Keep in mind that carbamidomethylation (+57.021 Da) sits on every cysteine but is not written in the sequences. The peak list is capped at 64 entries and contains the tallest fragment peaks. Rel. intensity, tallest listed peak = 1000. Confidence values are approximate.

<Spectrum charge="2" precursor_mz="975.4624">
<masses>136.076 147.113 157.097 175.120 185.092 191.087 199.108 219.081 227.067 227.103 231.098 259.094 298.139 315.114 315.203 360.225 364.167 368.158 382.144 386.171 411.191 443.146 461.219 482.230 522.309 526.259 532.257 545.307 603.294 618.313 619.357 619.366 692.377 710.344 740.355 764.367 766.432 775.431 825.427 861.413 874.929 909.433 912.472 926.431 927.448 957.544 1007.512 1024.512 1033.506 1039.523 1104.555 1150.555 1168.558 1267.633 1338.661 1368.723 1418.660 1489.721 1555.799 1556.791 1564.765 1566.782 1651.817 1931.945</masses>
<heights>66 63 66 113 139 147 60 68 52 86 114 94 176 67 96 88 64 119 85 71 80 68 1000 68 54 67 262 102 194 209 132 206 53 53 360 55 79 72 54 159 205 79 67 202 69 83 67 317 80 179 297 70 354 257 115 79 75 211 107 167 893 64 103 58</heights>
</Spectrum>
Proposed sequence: GGSPSPEAVELWHAAPGCK - 0.99
Modified residues: only the fixed ones
Monoisotopic mass: 1948.9101 Da
Error: +0.1 ppm
Matched intensity: 64%
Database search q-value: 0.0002
Protein: Dihydroxy-acid dehydratase (ilvD, A0ABY3Z167)
Protein's organism: Streptomyces rimosus
Stretches of unproven order: G1-S3, P6-E7, G17-C18
Labelled peaks: 147.113: y1 | 157.097: SP-CO internal | 185.092: SP internal | 199.108: PE-CO internal | 227.103: PE internal | 298.139: PEA internal | 315.114: PGC internal | 364.167: y3 | 368.158: b5-H2O | 386.171: b5 | 411.191: PSPE internal | 461.219: y4 | 482.230: PSPEA internal | 532.257: y5 | 603.294: y6 | 740.355: y7 | 764.367: b9-H2O | 874.929: y16^2+ | 909.433: y17-H2O^2+ | 926.431: y8 | 1024.512: b11 | 1039.523: y9 | 1150.555: y10-H2O | 1168.558: y10 | 1267.633: y11 | 1338.661: y12 | 1418.660: b14 | 1489.721: b15 | 1564.765: y14 | 1651.817: y15

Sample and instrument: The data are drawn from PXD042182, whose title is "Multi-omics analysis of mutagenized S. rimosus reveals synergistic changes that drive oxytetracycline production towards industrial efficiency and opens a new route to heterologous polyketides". Material from Streptomyces rimosus subsp. rimosus was analysed. Peptides were generated by digestion with trypsin. Measured on Q Exactive HF. These are deconvoluted peaks, so an ion of higher charge, the precursor included, can appear at its 1+ m/z.